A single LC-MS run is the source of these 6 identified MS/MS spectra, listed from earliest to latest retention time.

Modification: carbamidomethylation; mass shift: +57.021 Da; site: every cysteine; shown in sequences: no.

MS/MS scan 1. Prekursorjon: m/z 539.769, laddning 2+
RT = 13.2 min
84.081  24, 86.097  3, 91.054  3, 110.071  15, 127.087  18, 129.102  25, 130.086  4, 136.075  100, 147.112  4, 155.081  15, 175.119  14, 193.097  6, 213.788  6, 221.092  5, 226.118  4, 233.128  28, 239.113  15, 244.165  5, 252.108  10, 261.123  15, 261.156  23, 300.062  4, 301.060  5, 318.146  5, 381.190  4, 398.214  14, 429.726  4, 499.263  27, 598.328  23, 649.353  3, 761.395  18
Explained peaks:
147.112,y1
261.156,y2
398.214,y3
499.263,y4
598.328,y5
761.395,y6
429.726,y7^2
221.092,b2
318.146,b3
129.102,y1-18
130.086,y1-17
381.190,y3-17
193.097,a2
127.087,int(GP-28)
155.081,int(GP)
233.128,int(PY-28)
239.113,int(TH)
252.108,int(HN)
261.123,int(PY)
84.081,K-17 immonium
110.071,H immonium
136.075,Y immonium
Best match: YGPYVTHNK - 99%
Molecular formula: C50H71N13O14; Cleavages seen: 7 of 8

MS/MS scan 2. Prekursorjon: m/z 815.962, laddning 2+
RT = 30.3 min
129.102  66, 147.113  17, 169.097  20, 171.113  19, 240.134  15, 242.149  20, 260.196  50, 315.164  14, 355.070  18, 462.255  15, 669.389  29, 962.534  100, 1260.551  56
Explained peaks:
147.113,y1
260.196,y2
462.255,y4
962.534,y8
171.113,b2
242.149,b3
669.389,b7
129.102,y1-18
315.164,int(GEK)
Best match: VAAGEKLPFKQSDIK - 90%
Molecular formula: C74H123N19O22; Cleavages seen: 6 of 14

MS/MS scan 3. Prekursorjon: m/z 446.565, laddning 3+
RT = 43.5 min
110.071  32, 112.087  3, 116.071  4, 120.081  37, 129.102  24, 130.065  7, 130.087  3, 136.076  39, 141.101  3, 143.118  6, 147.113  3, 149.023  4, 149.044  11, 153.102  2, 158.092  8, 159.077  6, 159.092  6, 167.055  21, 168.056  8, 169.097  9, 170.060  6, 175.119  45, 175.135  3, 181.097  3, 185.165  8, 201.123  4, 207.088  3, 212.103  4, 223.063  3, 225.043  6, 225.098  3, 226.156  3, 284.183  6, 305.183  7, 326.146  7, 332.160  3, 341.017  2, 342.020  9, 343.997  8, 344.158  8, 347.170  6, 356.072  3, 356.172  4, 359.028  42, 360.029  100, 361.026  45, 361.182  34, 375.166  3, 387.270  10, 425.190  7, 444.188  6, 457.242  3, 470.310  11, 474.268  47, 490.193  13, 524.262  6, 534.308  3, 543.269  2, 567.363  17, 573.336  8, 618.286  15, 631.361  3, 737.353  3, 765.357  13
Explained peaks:
175.119,y1
361.182,y3
181.097,y3^2
474.268,y4
573.336,y5
226.156,b2
618.286,b6
765.357,b7
158.092,y1-17
344.158,y3-17
457.242,y4-17
212.103,int(PGG)
375.166,int(PGGY)
490.193,int(PGGYD)
112.087,R-17 immonium
120.081,F immonium
136.076,Y immonium
Best match: KPGGYDFVIGER - 99%
Molecular formula: C61H92N16O18; Cleavages seen: 6 of 11

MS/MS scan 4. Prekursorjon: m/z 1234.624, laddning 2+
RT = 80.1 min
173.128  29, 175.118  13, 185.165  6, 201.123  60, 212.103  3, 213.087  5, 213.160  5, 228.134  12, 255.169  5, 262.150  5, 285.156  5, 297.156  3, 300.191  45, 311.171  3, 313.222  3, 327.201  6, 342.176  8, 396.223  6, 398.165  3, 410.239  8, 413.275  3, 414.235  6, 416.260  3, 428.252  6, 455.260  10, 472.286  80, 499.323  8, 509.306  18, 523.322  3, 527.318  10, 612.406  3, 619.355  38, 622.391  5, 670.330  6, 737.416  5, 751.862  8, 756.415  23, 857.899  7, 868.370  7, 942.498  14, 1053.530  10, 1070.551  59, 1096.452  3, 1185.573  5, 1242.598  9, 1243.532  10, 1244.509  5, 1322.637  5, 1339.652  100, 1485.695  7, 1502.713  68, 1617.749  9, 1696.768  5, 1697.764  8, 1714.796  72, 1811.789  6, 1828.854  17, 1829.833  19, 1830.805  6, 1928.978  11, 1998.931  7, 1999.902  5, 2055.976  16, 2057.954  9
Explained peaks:
175.118,y1
262.150,y2
472.286,y4
619.355,y5
756.415,y6
942.498,y7
1070.551,y8
1185.573,y9
1242.598,y10
1339.652,y11
670.330,y11^2
1502.713,y12
751.862,y12^2
1617.749,y13
1714.796,y14
857.899,y14^2
1998.931,y17
2055.976,y18
201.123,b2
300.191,b3
413.275,b4
527.318,b6
455.260,y4-17
1053.530,y8-17
1322.637,y11-17
1485.695,y12-17
1697.764,y14-17
509.306,b6-18
622.391,b7-18
737.416,b8-17
173.128,a2
499.323,a6
185.165,int(VI-28)
212.103,int(NP)
213.087,int(PD)
213.160,int(VI)
228.134,int(LN)
285.156,int(GLN)
327.201,int(VIGG)
342.176,int(GGLN)
398.165,int(PGDQ)
Best match: TVVIGGLNPDYPGDQWHFPLSR - 99%
Molecular formula: C114H166N30O32; Cleavages seen: 18 of 21

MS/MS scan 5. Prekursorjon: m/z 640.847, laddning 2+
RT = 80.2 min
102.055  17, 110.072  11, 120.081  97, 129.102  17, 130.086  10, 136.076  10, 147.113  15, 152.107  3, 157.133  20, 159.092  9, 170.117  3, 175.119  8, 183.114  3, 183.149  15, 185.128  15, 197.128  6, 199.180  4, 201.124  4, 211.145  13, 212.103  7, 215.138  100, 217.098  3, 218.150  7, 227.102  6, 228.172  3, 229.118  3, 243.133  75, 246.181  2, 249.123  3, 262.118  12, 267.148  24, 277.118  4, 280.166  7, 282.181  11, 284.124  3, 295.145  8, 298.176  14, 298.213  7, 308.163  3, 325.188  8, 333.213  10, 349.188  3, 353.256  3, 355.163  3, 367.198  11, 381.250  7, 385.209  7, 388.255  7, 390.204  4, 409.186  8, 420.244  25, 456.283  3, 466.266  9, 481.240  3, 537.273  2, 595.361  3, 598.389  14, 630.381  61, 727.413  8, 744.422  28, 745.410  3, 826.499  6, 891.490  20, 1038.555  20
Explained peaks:
147.113,y1
246.181,y2
333.213,y3
420.244,y4
630.381,y6
744.422,y7
891.490,y8
1038.555,y9
243.133,b2
390.204,b3
537.273,b4
129.102,y1-18
130.086,y1-17
228.172,y2-18
215.138,a2
183.114,int(LS-18)
183.149,int(PL-28)
201.124,int(LS)
211.145,int(PL)
212.103,int(NP)
249.123,int(EF-28)
262.118,int(FN)
267.148,int(FF-28)
277.118,int(EF)
280.166,int(PLS-18)
295.145,int(FF)
298.176,int(PLS)
325.188,int(NPL)
385.209,int(PLSS)
409.186,int(FFN)
102.055,E immonium
120.081,F immonium
Best match: LEFFNPLSSVK - 99%
Molecular formula: C61H93N13O17; Cleavages seen: 8 of 10

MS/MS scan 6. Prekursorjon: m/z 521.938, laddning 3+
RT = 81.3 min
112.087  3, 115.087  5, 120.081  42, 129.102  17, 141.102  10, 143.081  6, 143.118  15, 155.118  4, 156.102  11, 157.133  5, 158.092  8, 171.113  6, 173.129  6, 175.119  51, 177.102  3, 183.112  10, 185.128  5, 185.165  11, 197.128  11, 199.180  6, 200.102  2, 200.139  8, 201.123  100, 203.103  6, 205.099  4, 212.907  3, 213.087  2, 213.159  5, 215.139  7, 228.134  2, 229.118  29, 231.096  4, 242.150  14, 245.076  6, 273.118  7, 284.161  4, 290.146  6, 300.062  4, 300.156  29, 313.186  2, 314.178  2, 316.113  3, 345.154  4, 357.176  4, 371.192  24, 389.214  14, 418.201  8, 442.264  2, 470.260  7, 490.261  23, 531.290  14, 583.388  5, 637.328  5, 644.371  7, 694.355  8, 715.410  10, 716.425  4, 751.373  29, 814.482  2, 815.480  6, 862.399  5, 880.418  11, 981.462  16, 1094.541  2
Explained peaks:
175.119,y1
290.146,y2
389.214,y3
490.261,y4
637.328,y5
694.355,y6
751.373,y7
880.418,y8
981.462,y9
1094.541,y10
229.118,b2
300.156,b3
371.192,b4
470.260,b5
158.092,y1-17
273.118,y2-17
862.399,y8-18
201.123,a2
442.264,a5
115.087,int(AA-28)
143.081,int(AA)
143.118,int(AV-28)
157.133,int(IA-28)
171.113,int(AV)
185.128,int(IA)
185.165,int(VI-28)
197.128,int(IT-18)
203.103,int(TE-28)
213.087,int(TE-18)
213.159,int(VI)
215.139,int(IT)
231.096,int(TE)
242.150,int(AAV)
112.087,R-17 immonium
120.081,F immonium
Best match: DIAAVITEGGFTVDR - 99%
Molecular formula: C68H110N18O24; Cleavages seen: 13 of 14

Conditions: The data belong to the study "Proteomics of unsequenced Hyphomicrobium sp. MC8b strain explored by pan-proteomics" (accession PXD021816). Organism(s): Hyphomicrobium sp. MC8b. The sample: strain: MC8b; material: cells; medium: mineral minimal medium; time: exponential phase; genome: PRJEB40967. Cleavage enzyme: trypsin. Run on Q Exactive HF.